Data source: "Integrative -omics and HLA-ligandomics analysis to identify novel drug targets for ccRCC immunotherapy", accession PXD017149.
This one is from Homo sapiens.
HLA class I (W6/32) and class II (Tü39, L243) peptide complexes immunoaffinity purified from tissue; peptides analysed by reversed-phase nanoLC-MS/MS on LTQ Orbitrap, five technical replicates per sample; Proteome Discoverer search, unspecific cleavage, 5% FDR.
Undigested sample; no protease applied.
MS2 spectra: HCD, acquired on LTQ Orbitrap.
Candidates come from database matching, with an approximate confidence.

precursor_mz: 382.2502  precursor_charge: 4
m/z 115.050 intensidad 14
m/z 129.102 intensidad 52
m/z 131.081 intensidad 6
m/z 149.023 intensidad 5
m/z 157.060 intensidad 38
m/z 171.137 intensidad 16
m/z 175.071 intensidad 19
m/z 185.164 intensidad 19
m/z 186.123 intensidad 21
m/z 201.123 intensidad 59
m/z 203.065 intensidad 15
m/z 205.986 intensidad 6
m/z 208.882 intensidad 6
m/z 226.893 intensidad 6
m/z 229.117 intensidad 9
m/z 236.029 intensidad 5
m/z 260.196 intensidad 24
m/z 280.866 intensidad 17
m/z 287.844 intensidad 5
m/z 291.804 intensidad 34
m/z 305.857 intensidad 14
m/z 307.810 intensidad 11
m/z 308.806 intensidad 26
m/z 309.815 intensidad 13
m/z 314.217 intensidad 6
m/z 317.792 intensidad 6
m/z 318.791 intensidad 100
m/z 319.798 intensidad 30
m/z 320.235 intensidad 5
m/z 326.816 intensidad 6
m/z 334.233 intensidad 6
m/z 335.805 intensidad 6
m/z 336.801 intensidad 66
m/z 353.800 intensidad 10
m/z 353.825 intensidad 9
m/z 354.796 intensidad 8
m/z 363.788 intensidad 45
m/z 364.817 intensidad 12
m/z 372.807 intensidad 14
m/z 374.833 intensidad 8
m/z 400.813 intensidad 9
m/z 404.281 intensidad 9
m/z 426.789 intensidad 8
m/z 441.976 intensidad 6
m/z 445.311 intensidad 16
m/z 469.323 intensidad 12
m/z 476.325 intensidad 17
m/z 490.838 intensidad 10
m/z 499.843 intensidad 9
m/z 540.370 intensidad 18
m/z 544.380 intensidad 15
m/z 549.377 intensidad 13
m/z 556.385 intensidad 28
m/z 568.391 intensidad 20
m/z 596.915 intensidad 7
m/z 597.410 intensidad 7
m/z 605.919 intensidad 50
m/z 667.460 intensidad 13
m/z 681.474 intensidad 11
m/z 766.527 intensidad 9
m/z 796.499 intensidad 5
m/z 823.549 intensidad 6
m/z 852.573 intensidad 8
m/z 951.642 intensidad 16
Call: SDIVIRAKVVGKKL
Est. probability: 0.99
Also possible: n/a
Precursor mass error: +0.1 ppm
Matched intensity: 18%
Backbone bonds with an ion: 7 of 13
Observed mass: 1524.972 Da
Residues the ladder does not order: S1-D2, R6-V9, G11-K12, K13-L14
Interpreted peaks:
m/z 115.050 intensidad 14 [none]
m/z 129.102 intensidad 52 [none]
m/z 131.081 intensidad 6 [none]
m/z 149.023 intensidad 5 [none]
m/z 157.060 intensidad 38 [none]
m/z 171.137 intensidad 16 [none]
m/z 175.071 intensidad 19 [a2]
m/z 185.164 intensidad 19 [none]
m/z 186.123 intensidad 21 [none]
m/z 201.123 intensidad 59 [none]
m/z 203.065 intensidad 15 [b2]
m/z 205.986 intensidad 6 [none]
m/z 208.882 intensidad 6 [none]
m/z 226.893 intensidad 6 [none]
m/z 229.117 intensidad 9 [none]
m/z 236.029 intensidad 5 [none]
m/z 260.196 intensidad 24 [y2]
m/z 280.866 intensidad 17 [none]
m/z 287.844 intensidad 5 [none]
m/z 291.804 intensidad 34 [none]
m/z 305.857 intensidad 14 [none]
m/z 307.810 intensidad 11 [none]
m/z 308.806 intensidad 26 [none]
m/z 309.815 intensidad 13 [none]
m/z 314.217 intensidad 6 [none]
m/z 317.792 intensidad 6 [none]
m/z 318.791 intensidad 100 [none]
m/z 319.798 intensidad 30 [none]
m/z 320.235 intensidad 5 [none]
m/z 326.816 intensidad 6 [none]
m/z 334.233 intensidad 6 [none]
m/z 335.805 intensidad 6 [none]
m/z 336.801 intensidad 66 [none]
m/z 353.800 intensidad 10 [none]
m/z 353.825 intensidad 9 [none]
m/z 354.796 intensidad 8 [none]
m/z 363.788 intensidad 45 [none]
m/z 364.817 intensidad 12 [none]
m/z 372.807 intensidad 14 [none]
m/z 374.833 intensidad 8 [none]
m/z 400.813 intensidad 9 [none]
m/z 404.281 intensidad 9 [y11+++]
m/z 426.789 intensidad 8 [none]
m/z 441.976 intensidad 6 [y12+++]
m/z 445.311 intensidad 16 [y4]
m/z 469.323 intensidad 12 [none]
m/z 476.325 intensidad 17 [none]
m/z 490.838 intensidad 10 [none]
m/z 499.843 intensidad 9 [y9++]
m/z 540.370 intensidad 18 [none]
m/z 544.380 intensidad 15 [y5]
m/z 549.377 intensidad 13 [none]
m/z 556.385 intensidad 28 [y10++]
m/z 568.391 intensidad 20 [none]
m/z 596.915 intensidad 7 [none]
m/z 597.410 intensidad 7 [y11-NH3++]
m/z 605.919 intensidad 50 [y11++]
m/z 667.460 intensidad 13 [none]
m/z 681.474 intensidad 11 [none]
m/z 766.527 intensidad 9 [none]
m/z 796.499 intensidad 5 [none]
m/z 823.549 intensidad 6 [none]
m/z 852.573 intensidad 8 [none]
m/z 951.642 intensidad 16 [none]